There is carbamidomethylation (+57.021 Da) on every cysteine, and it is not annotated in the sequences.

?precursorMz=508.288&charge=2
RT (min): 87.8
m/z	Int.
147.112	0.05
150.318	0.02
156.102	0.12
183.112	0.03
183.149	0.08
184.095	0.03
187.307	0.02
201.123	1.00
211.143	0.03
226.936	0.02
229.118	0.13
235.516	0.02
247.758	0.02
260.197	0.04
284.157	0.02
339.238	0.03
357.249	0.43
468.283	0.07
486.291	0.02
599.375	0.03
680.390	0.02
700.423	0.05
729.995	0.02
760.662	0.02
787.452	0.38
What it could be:
1. DLSTIEPLK | leaning, 65%
2. DISTLEPLK | doubtful, 35%
Mass alone cannot separate the I and L versions.
Observed mass: 1014.561 Da
Fragment assignments under the best match: y1 = 147.112, y2 = 260.197, y3 = 357.249, y4 = 486.291, y5 = 599.375, y6 = 700.423, y7 = 787.452, b2 = 229.118, y3-H2O = 339.238, y4-H2O = 468.283, a2 = 201.123, PL-CO internal = 183.149, PL internal = 211.143

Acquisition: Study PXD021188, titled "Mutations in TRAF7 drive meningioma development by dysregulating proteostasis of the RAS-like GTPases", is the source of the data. The sample analysed here came from Homo sapiens. Experimental condition: material: primary meningeal cells; extract: tryptic digest, total proteome. Digestion protease: trypsin. The mass spectrometer was Q Exactive HF.